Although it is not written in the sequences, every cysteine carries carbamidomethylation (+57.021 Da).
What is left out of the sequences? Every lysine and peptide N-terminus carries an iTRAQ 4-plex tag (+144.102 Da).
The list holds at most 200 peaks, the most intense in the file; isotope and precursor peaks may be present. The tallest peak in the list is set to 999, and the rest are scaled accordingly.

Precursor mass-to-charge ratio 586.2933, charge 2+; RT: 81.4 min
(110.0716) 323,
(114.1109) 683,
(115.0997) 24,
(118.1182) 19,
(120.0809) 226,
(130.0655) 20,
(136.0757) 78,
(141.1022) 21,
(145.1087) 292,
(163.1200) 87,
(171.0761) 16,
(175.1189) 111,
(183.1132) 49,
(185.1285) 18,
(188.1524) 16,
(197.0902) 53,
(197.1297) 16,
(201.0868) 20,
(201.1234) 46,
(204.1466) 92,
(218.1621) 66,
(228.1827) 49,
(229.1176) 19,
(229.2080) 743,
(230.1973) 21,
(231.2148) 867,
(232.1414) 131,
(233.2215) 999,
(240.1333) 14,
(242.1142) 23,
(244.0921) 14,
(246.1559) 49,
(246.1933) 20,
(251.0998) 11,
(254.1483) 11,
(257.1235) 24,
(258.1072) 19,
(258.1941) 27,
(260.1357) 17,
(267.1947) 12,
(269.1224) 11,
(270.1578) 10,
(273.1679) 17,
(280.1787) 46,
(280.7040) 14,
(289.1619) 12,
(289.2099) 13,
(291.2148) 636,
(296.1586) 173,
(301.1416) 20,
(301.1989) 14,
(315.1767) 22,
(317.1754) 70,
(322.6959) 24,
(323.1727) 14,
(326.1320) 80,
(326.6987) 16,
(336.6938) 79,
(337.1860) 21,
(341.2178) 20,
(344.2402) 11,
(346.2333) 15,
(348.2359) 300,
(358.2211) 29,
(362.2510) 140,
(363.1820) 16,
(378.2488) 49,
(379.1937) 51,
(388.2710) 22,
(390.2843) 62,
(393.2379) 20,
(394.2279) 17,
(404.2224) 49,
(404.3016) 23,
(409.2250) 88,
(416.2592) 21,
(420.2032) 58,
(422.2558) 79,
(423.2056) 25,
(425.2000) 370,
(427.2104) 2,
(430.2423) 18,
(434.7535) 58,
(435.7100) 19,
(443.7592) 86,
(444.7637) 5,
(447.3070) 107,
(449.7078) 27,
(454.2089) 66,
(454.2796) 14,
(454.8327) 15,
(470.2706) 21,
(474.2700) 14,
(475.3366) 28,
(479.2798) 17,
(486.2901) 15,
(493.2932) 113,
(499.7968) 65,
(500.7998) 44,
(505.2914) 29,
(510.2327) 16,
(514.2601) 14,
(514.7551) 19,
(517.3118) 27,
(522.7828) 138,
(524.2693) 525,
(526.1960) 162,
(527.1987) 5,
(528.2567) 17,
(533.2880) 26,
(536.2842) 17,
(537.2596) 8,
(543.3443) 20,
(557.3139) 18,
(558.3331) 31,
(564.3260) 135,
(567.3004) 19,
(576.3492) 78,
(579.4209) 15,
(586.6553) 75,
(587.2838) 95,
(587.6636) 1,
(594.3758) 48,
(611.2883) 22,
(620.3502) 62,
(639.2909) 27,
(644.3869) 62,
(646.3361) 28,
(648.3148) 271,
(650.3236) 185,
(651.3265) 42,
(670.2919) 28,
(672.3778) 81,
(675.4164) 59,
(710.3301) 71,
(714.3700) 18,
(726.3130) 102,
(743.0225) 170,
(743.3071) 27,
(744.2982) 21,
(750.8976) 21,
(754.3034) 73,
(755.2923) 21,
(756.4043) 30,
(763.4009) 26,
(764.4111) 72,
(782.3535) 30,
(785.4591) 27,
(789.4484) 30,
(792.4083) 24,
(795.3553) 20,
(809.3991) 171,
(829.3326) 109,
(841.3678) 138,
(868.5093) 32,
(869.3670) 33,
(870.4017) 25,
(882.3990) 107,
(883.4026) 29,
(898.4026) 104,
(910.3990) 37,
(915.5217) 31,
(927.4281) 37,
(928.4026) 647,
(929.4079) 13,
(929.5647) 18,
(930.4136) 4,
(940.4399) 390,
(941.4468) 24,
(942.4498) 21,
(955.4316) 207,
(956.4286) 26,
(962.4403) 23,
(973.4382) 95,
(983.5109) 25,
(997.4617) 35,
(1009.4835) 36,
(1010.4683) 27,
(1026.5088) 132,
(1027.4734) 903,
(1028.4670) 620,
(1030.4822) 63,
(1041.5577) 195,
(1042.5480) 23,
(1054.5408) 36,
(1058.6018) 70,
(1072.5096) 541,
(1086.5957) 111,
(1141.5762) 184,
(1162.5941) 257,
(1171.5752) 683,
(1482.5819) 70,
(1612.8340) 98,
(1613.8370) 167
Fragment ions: 425.2000 y4, 524.2693 y5 +V, 639.2909 y6 +D, 809.3991 y8 +GL, 940.4399 y9 +M, 232.1414 b1 +S, 363.1820 b2 +M, 420.2032 b3 +G, 533.2880 b4 +L, 648.3148 b5 +D, 898.4026 b7 +VE[+21.9819], 955.4316 b8 +G, 204.1466 a1, 505.2914 a4, 927.4281 a8, 1171.5752 parent, 145.1087 cleaved tag, 114.1109 reporter, 941.4468 y9 iso1, 942.4498 y9 iso2, 956.4286 b8 iso1
Plausible peptides:
1. SMGLDVEGVV, carrying a sodium ion in place of a proton (+21.982 Da) at an undetermined site [90%]
Protein match: Large ribosomal subunit protein uL11 (rplK, Q5F5R1) | Protein positions: 135-144

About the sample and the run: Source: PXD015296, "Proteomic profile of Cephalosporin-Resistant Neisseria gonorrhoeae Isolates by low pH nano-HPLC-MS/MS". organism=Neisseria gonorrhoeae. Sample details: material: cells; medium: GC agar; time: 20 h growth; extract: whole-cell lysate, tryptic peptides; itraq channels: reference strain ATCC 49226 (114) and three cephalosporin-resistant clinical isolates (115, 116, 117). The digestion used trypsin. Tandem mass spectra were obtained on Q Exactive.